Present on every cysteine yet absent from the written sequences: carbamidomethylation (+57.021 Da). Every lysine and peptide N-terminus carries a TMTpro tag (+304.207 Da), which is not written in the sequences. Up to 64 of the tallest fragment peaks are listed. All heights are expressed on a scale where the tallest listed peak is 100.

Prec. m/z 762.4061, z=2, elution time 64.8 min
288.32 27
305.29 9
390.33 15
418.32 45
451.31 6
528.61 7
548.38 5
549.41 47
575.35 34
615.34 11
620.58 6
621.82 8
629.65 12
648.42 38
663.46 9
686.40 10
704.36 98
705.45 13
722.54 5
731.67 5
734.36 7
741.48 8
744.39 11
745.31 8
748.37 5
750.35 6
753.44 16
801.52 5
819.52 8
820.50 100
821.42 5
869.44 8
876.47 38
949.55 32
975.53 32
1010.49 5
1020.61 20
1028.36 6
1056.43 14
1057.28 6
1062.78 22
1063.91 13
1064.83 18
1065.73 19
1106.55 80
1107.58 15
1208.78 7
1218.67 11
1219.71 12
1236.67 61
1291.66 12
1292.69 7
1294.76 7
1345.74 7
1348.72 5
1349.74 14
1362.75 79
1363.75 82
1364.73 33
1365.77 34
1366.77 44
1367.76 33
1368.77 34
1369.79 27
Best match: LMVGDEASELR
P(correct): 0.99
Competing matches: nothing close
Modifications: only the fixed ones
Chemical formula: C58[13C]7H111N15[15N]2O22S
Residues the ladder does not order: S8-E9
Assignments: y2 or y5²⁺ at 288.32, a1 at 390.33, b1 at 418.32, b2 at 549.41, y5 at 575.35, a3 at 620.58, b3 at 648.42, y6-H2O at 686.40, y6 at 704.36, b4 at 705.45, parent-H2O²⁺ at 753.44, y7-H2O at 801.52, y7 at 819.52, b5 at 820.50, b5 iso1 at 821.42, y8 at 876.47, b6 at 949.55, y9 at 975.53, b7 at 1020.61, y10 at 1106.55, b9-H2O at 1218.67, b9 at 1236.67, b10 at 1349.74

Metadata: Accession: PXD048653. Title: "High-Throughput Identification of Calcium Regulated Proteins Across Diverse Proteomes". Sample origin: Homo sapiens. Sample conditions: strain: HEK293T; material: cell lysate, soluble fraction after heating; treatment: thermal gradient 42-62 °C (PISA); fraction: 2. Protein cleavage by trypsin. Note that the data were acquired on Orbitrap Eclipse with CID fragmentation. Fragment m/z values are accurate only to about 0.5.